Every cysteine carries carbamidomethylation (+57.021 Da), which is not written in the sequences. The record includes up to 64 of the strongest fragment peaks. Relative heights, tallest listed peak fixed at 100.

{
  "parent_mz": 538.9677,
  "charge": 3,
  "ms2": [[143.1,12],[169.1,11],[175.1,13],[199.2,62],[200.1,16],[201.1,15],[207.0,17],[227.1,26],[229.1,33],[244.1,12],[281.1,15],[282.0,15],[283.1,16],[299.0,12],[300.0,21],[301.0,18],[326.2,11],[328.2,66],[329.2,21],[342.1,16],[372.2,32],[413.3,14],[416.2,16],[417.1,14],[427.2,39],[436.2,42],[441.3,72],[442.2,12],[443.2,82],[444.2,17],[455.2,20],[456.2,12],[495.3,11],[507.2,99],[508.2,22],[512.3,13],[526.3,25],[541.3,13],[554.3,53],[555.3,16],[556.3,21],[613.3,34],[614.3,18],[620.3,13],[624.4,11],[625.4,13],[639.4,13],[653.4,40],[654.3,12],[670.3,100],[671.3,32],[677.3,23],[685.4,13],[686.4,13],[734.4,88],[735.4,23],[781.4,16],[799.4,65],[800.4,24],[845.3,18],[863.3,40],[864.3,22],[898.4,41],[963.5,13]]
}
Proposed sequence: LIVDLVVEGGLANM[Oxidation]R [99%]
Formula: C70H123N19O22S
Precursor mass error: +0.1 ppm
Share of listed intensity explained: 40%
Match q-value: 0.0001
From protein: Ketol-acid reductoisomerase (NADP(+)) (ilvC, Q10WP7)
Location: 234-248
Protein's organism: Trichodesmium erythraeum
Measured neutral mass: 1613.881 Da
Peak identities:
| m/z | ion |
|---|---|
| 507.2 | y4 |
| 734.4 | y7 |
| 441.3 | b4 or b8++ |
| 199.2 | a2 |
| 554.3 | b5 |
| 436.2 | y3 |
| 863.3 | y8 |
| 653.4 | b6 |
| 227.1 | b2 |
| 677.3 | y6 |
| 735.4 | y7 M+1 |
| 508.2 | y4 M+1 |
| 864.3 | y8 M+1 |
| 555.3 | b5 M+1 |
| 413.3 | a4 |
| 175.1 | y1 |
| 620.3 | y5 |
| 625.4 | a6 |
| 654.3 | b6 M+1 |
| 326.2 | b3 |

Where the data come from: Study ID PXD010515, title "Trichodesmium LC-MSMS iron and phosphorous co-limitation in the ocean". organism=Trichodesmium erythraeum IMS101. Proteins were cut into peptides with trypsin. What were the spectra measured on? Orbitrap Fusion. MS2 resolution: low (0.5 m/z tolerance).